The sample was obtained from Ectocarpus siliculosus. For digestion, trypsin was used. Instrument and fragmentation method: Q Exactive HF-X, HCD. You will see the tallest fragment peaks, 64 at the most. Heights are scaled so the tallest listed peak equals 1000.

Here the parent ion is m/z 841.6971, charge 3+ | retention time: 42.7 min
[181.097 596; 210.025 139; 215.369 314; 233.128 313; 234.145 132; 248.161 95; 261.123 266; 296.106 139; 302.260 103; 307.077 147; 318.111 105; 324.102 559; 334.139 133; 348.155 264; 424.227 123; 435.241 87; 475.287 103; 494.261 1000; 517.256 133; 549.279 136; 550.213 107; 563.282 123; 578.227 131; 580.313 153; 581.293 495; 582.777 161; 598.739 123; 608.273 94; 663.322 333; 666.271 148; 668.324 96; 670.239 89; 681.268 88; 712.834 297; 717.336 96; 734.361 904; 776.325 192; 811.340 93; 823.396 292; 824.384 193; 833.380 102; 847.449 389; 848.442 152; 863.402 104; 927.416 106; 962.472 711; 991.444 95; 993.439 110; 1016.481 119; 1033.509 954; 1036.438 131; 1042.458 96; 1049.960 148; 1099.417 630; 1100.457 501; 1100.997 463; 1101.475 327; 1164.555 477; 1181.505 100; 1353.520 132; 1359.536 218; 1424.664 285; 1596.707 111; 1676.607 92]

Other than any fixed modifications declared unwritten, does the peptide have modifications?
Yes; carbamidomethylation on C2 and carbamidomethylation on C19.

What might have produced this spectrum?
#1 YC[+57.0215]TNMEKGDPYMADIANNC[+57.0215]KK | 0.99

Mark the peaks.
233.128: internal-PY-CO | 261.123: internal-PY | 296.106: a2 | 318.111: internal-MAD | 324.102: b2 | 424.227: y7^2+ | 435.241: y3 | 517.256: y9^2+ | 549.279: y4 | 550.213: b9^2+ | 578.227: internal-PYMAD | 582.777: y10^2+ | 598.739: b10^2+ | 663.322: y5 | 670.239: b5 | 712.834: y12^2+ | 717.336: y6-NH3 | 734.361: y6 | 847.449: y7 | 927.416: y16^2+ | 962.472: y8 | 1016.481: y9-NH3 | 1033.509: y9 | 1049.960: y18^2+ | 1099.417: b9 | 1164.555: y10 | 1359.536: b11 | 1424.664: y12 | 1596.707: y14 | 1676.607: b14

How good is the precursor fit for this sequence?
The calculated value is m/z 841.6972, and the resulting error is -0.1 ppm.